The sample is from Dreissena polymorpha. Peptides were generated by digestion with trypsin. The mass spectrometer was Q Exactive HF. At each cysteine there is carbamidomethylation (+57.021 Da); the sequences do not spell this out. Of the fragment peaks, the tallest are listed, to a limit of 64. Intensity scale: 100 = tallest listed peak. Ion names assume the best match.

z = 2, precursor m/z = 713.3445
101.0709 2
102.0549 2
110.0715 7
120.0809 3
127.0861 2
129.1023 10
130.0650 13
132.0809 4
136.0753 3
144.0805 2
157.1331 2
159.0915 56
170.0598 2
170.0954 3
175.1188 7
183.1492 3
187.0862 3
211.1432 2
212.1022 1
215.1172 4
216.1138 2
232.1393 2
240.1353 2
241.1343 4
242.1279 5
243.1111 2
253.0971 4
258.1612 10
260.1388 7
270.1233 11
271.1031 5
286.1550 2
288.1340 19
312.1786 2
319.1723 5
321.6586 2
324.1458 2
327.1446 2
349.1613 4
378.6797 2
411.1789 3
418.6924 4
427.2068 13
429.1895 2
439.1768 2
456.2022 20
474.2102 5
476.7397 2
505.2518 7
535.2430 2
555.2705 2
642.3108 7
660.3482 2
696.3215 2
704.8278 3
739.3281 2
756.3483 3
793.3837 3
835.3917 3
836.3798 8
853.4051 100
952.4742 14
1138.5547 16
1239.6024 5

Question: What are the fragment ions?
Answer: {"y1 +R": 175.12, "y2 +G": 232.14, "y3 +S": 319.17, "y4 +W": 505.25, "y5 +H": 642.31, "y5^2+": 321.66, "y6 +N": 756.35, "y6^2+": 378.68, "y7 +P": 853.41, "y7^2+": 427.21, "y8 +V": 952.47, "y8^2+": 476.74, "y9 +W": 1138.55, "y10 +T": 1239.60, "b2 +WT": 288.13, "b3 +W": 474.21, "y6-17": 739.33, "y7-18": 835.39, "y7-17": 836.38, "y7-17^2+": 418.69, "b2-18": 270.12, "b3-18": 456.20, "b4-18": 555.27, "a2": 260.14, "precursor-17^2+": 704.83, "PN internal": 212.10, "WV-28 internal": 258.16, "WV internal": 286.16, "HW internal": 324.15, "PNH internal": 349.16, "HWS internal": 411.18, "PNHW internal": 535.24, "imm(H)": 110.07, "imm(W)": 159.09}

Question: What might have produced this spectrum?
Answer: WTWVPNHWSGR
Certainty: firm, 99%

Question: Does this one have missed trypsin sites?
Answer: None were missed.

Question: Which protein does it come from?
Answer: Thaumatin-like protein (DPMN_098697, A0A9D4LCL7), residues 52 to 62.

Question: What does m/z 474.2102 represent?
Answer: That peak, m/z 474.2102, is b3: the first 3 residues (WTW), charge 1+.

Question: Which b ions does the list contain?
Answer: b2 and b3.